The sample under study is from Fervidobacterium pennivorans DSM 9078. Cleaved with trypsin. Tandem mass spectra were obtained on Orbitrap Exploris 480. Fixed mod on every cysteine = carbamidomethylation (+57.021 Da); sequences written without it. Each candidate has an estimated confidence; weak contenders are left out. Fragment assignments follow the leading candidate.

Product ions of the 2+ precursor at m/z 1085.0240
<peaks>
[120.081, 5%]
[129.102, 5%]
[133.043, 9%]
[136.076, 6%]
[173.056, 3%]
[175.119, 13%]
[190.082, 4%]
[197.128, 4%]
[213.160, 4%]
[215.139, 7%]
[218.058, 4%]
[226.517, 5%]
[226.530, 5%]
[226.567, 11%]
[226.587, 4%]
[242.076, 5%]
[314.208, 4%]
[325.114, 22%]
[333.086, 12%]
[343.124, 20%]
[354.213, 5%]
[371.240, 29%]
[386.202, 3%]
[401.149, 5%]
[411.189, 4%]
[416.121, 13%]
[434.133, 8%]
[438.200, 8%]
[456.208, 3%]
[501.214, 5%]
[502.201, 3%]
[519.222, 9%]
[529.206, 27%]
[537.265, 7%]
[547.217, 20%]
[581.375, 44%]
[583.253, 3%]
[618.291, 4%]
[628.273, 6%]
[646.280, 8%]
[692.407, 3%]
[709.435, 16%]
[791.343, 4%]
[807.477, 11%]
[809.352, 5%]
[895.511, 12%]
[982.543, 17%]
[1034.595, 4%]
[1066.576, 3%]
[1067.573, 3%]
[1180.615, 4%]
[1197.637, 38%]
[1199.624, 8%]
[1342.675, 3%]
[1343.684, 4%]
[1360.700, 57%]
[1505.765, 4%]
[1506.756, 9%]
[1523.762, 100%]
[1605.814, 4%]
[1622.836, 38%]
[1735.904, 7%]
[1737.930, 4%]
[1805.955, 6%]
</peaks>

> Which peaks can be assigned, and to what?
133.043  imm(C(cam))
136.076  imm(Y)
173.056  b2
175.119  y1
197.128  internal PV
213.160  internal LV
215.139  internal TL
218.058  internal GC
314.208  internal TLV
333.086  b3
354.213  y3-NH3
371.240  y3
416.121  b4-H2O
434.133  b4
519.222  a5
529.206  b5-H2O
547.217  b5
581.375  y5
618.291  a6
628.273  b6-H2O
646.280  b6
692.407  y6-NH3
709.435  y6
791.343  b7-H2O
809.352  b7
895.511  y7
982.543  y8
1066.576  y9-NH3
1067.573  y9-NH3 isotope
1180.615  y10-NH3
1197.637  y10
1343.684  y11-NH3
1360.700  y11
1523.762  y12
1605.814  y13-NH3
1622.836  y13
1735.904  y14

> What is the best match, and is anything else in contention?
#1 DGCTLVYYNTSWQPLPVR (prob. 99%)

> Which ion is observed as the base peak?
m/z 1523.762 represents y12, namely the last 12 residues (YYNTSWQPLPVR), charge 1+.